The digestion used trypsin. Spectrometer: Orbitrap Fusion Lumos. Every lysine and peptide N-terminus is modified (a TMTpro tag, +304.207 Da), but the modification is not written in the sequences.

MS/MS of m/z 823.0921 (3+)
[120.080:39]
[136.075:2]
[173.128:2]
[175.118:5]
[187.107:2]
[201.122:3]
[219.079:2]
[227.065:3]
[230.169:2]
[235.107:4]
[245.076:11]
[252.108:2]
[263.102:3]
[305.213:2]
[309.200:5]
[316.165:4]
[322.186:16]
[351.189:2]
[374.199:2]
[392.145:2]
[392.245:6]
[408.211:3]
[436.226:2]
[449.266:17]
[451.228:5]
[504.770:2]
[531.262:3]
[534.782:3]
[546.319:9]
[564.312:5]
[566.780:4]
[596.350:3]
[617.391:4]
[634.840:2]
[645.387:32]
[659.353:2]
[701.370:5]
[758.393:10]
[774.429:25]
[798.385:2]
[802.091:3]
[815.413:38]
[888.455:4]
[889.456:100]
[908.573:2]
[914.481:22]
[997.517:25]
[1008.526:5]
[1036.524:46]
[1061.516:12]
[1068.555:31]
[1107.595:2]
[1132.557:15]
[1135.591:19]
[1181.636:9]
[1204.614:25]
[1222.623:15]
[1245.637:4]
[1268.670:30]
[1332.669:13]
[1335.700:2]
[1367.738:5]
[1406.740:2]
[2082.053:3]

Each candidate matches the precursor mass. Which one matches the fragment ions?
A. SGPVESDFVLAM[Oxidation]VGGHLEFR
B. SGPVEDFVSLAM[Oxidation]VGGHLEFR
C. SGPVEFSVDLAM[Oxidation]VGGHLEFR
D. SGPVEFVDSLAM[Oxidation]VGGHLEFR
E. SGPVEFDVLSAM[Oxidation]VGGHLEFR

B fits best.

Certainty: 0.99
Marked peaks: 120.08 (Imm-F), 173.13 (internal SL-CO), 175.12 (y1), 187.11 (internal VS), 201.12 (internal SL), 219.08 (internal AM[Oxidation]), 227.07 (internal ED-H2O), 235.11 (internal DF-CO), 245.08 (internal ED), 252.11 (internal GGH), 263.10 (internal DF), 305.21 (whole tag), 322.19 (y2), 351.19 (y5(2+)), 392.15 (internal EDF), 392.25 (b1), 408.21 (y7(2+)), 449.27 (b2), 451.23 (y3), 531.26 (y9(2+)), 534.78 (y10-CH4SO(2+)), 546.32 (b3), 564.31 (y4), 566.78 (y10(2+)), 617.39 (a4), 645.39 (b4), 701.37 (y5), 758.39 (y6), 774.43 (b5), 798.39 (y7-NH3), 815.41 (y7), 889.46 (b6), 914.48 (y8), 997.52 (y9-CH4SO), 1008.53 (a7), 1036.52 (b7), 1061.52 (y9), 1068.56 (y10-CH4SO), 1107.60 (a8), 1132.56 (y10), 1135.59 (b8), 1181.64 (y11-CH4SO), 1204.61 (b9-H2O), 1222.62 (b9), 1245.64 (y11), 1268.67 (y12-CH4SO), 1332.67 (y12), 1335.70 (b10), 1367.74 (y13-CH4SO), 1406.74 (b11)